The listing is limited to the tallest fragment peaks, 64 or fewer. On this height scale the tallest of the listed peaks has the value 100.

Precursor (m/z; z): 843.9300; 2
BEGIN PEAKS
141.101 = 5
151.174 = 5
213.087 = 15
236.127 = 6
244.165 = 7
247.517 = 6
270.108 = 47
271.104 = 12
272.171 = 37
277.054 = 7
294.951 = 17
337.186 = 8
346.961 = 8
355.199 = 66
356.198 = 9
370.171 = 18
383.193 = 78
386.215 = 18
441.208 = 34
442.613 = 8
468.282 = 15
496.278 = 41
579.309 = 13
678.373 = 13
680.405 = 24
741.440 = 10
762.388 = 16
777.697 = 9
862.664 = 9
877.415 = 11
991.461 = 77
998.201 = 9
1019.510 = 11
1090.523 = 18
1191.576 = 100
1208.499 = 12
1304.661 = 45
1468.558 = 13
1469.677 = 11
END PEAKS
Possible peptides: {"PDGLITVNDFTQNPR": "possible, 50%", "PDGIITVNDFTQNPR": "possible, 50%"}
Mass alone cannot separate the I and L versions.
Measured neutral mass: 1685.845 Da
What each peak is (first sequence): 272.171 [y2], 386.215 [y3], 762.388 [y6], 877.415 [y7], 991.461 [y8], 1090.523 [y9], 1191.576 [y10], 1304.661 [y11], 213.087 [b2], 270.108 [b3], 383.193 [b4], 496.278 [b5], 579.309 [b6-H2O], 355.199 [a4], 468.282 [a5], 441.208 [internal-TQNP]

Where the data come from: The specimen is from Homo sapiens. Which fragmentation method? HCD.